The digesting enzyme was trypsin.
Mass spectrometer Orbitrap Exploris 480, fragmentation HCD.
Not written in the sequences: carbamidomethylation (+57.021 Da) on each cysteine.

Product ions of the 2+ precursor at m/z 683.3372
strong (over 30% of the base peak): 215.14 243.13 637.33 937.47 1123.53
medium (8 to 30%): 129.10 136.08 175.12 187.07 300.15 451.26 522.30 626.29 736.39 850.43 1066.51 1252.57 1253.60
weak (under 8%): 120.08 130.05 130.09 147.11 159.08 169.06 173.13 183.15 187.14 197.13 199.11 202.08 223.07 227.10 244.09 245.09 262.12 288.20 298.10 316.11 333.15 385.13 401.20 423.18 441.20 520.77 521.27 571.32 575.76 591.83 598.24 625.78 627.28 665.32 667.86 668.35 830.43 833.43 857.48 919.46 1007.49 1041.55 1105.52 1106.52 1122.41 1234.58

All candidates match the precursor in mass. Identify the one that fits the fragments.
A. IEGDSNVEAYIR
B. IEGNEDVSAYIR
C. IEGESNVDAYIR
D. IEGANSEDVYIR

Option C: IEGESNVDAYIR.

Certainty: 0.99
Annotation:
136.08	imm. Y
159.08	int. EG-CO
169.06	int. EG-H2O
175.12	y1
187.07	int. EG
202.08	int. SN
215.14	a2
243.13	b2
288.20	y2
298.10	int. EGE-H2O
300.15	b3
316.11	int. EGE
451.26	y3
522.30	y4
637.33	y5
736.39	y6
850.43	y7
919.46	y8-H2O
937.47	y8
1066.51	y9
1105.52	y10-H2O
1106.52	y10-H2O isotope
1123.53	y10
1252.57	y11